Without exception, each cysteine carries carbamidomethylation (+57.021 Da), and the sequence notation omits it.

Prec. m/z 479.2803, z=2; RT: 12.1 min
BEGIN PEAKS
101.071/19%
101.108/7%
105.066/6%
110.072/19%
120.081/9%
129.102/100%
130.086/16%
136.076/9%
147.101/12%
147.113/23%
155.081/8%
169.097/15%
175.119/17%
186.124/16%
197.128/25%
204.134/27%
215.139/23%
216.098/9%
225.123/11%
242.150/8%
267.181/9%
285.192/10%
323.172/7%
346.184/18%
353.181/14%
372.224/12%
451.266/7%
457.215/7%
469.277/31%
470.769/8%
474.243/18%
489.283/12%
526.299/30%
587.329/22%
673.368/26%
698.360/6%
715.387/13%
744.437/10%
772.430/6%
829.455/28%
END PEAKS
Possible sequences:
1. KGVFGPPAGK, 0.99
Calculated mass: 956.5444 Da
Precursor mass error: +1.8 ppm
Matched intensity: 60%
Backbone bonds with an ion: 8 of 9
Source protein: Uncharacterized protein (CHLRE_09g392282v5, A0A2K3DE97)
Residues: 2174-2183
Observed mass: 956.546 Da
Ion assignments: {"101.108": "a1", "120.081": "imm. F", "129.102": "y1-H2O", "130.086": "y1-NH3", "147.113": "y1", "155.081": "int. GP", "169.097": "b2-NH3", "186.124": "b2", "204.134": "y2", "267.181": "b3-H2O", "285.192": "b3", "323.172": "int. GPPA", "372.224": "y4", "469.277": "y5", "470.769": "prec-NH3^2+", "489.283": "b5", "526.299": "y6", "673.368": "y7", "772.430": "y8", "829.455": "y9"}

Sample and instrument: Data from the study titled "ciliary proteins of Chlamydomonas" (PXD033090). Sample species: Chlamydomonas reinhardtii. The protease used was trypsin. The instrument in this experiment was Q Exactive HF; ions were fragmented by HCD.